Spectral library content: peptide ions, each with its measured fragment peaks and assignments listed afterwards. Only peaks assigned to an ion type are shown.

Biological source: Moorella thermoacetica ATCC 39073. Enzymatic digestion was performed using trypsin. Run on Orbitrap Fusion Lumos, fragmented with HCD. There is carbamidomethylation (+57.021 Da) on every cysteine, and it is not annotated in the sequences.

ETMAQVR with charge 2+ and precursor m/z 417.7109
(158.093 3%) <y1-17>
(175.119 22%) <y1>
(200.103 4%) <internal-AQ>
(203.085 2%) <internal-MA>
(203.103 8%) <a2>
(205.101 4%) <internal-TM-28>
(213.087 9%) <b2-18>
(231.098 4%) <b2>
(233.095 1%) <internal-TM>
(257.161 6%) <y2-17>
(274.188 21%) <y2>
(299.171 1%) <internal-AQV>
(302.665 2%) <y5^2>
(331.143 4%) <internal-MAQ>
(344.128 12%) <b3-18>
(384.235 3%) <y3-18>
(385.220 8%) <y3-17>
(402.247 40%) <y3>
(415.165 3%) <b4-18>
(456.257 11%) <y4-17>
(473.284 100%) <y4>
(587.298 3%) <y5-17>
(604.324 63%) <y5>
(705.373 7%) <y6>
Reliability: high, 99%

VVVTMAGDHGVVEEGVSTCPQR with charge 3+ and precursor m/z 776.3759
(110.071 12%) <immonium H>
(171.150 100%) <a2>
(173.129 8%) <internal-VT-28>
(175.119 82%) <y1>
(199.144 71%) <b2>
(201.123 13%) <internal-VT>
(298.215 12%) <b3>
(303.177 8%) <y2>
(383.204 17%) <y3-17>
(400.229 34%) <y3>
(560.263 26%) <y4>
(661.311 31%) <y5>
(748.341 97%) <y6>
(847.407 14%) <y7>
(863.899 9%) <y16^2>
(899.412 22%) <y17^2>
(904.431 59%) <y8>
(964.938 17%) <y18^2>
(967.467 32%) <b10>
(1006.451 9%) <y19-18^2>
(1015.458 43%) <y19^2>
(1033.478 34%) <y9>
(1055.981 15%) <y20-18^2>
(1064.995 54%) <y20^2>
(1066.539 25%) <b11>
(1162.517 37%) <y10>
(1165.600 16%) <b12>
(1261.586 42%) <y11>
(1294.643 7%) <b13>
(1360.658 12%) <y12>
(1417.672 41%) <y13>
Reliability: high, 99%

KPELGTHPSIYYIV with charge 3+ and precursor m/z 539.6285
(136.076 54%) <immonium Y>
(226.156 6%) <b2>
(231.171 10%) <y2>
(280.166 61%) <internal-PSI-18>
(298.176 64%) <internal-PSI>
(364.186 5%) <internal-SIY>
(465.246 22%) <b9-18^2>
(474.252 32%) <b9^2>
(521.788 61%) <b10-18^2>
(603.317 11%) <b11-18^2>
(612.325 100%) <b11^2>
(684.846 7%) <b12-18^2>
(693.857 40%) <b12^2>
(750.392 6%) <b13^2>
(763.410 26%) <b7>
(1060.573 6%) <b10>
(1223.645 9%) <b11>
Reliability: high, 99%

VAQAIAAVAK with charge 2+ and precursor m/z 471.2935
(129.102 100%) <y1-18>
(130.087 30%) <y1-17>
(143.118 53%) <a2>
(147.113 47%) <y1>
(171.113 38%) <b2>
(218.150 36%) <y2>
(242.150 11%) <internal-AAV>
(256.168 13%) <internal-AIA>
(271.140 12%) <internal-AQA>
(299.172 20%) <b3>
(313.186 21%) <internal-QAI>
(317.218 24%) <y3>
(327.203 20%) <internal-AIAA>
(388.257 30%) <y4>
(459.293 59%) <y5>
(572.379 44%) <y6>
(643.414 85%) <y7>
(754.446 29%) <y8-17>
(771.473 40%) <y8>
Reliability: high, 99%

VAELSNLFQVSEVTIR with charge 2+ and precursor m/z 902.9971
(120.081 19%) <immonium F>
(143.118 13%) <a2>
(171.113 30%) <b2>
(175.119 25%) <y1>
(197.129 16%) <internal-TI-18>
(201.087 11%) <internal-AE>
(201.123 9%) <internal-LS>
(215.139 10%) <internal-TI>
(229.118 6%) <internal-EV>
(243.134 6%) <internal-EL>
(288.203 10%) <y2>
(300.155 31%) <b3>
(315.166 10%) <internal-LSN>
(389.253 13%) <y3>
(413.242 6%) <b4>
(488.319 12%) <y4>
(597.293 7%) <b6-17>
(617.359 7%) <y5>
(704.395 39%) <y6>
(727.398 7%) <b7>
(803.462 31%) <y7>
(913.503 7%) <y8-18>
(931.521 46%) <y8>
(1078.590 100%) <y9>
(1191.680 24%) <y10>
(1305.721 34%) <y11>
(1375.726 6%) <y12-17>
(1392.749 59%) <y12>
(1505.838 10%) <y13>
Reliability: high, 99%

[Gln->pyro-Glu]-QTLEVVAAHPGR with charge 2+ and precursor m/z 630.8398
(110.072 12%) <immonium H>
(175.119 22%) <y1>
(201.124 7%) <internal-EV-28>
(215.139 6%) <internal-TL>
(229.118 4%) <internal-EV>
(232.141 4%) <y2>
(243.134 40%) <internal-LE>
(298.178 4%) <a3>
(304.667 6%) <y6^2>
(308.161 27%) <b3-18>
(312.165 5%) <y3-17>
(326.172 21%) <b3>
(329.193 49%) <y3>
(342.204 5%) <internal-LEV>
(354.202 10%) <y7^2>
(379.208 3%) <internal-VAAH>
(403.735 6%) <y8^2>
(427.220 7%) <a4>
(455.214 68%) <b4>
(466.253 29%) <y4>
(468.256 4%) <y9^2>
(526.291 8%) <a5>
(536.268 5%) <b5-18>
(537.290 36%) <y5>
(554.283 34%) <b5>
(608.327 90%) <y6>
(653.350 17%) <b6>
(707.395 100%) <y7>
(724.390 9%) <b7>
(806.463 39%) <y8>
(932.478 4%) <b9>
(935.503 14%) <y9>
Reliability: high, 99%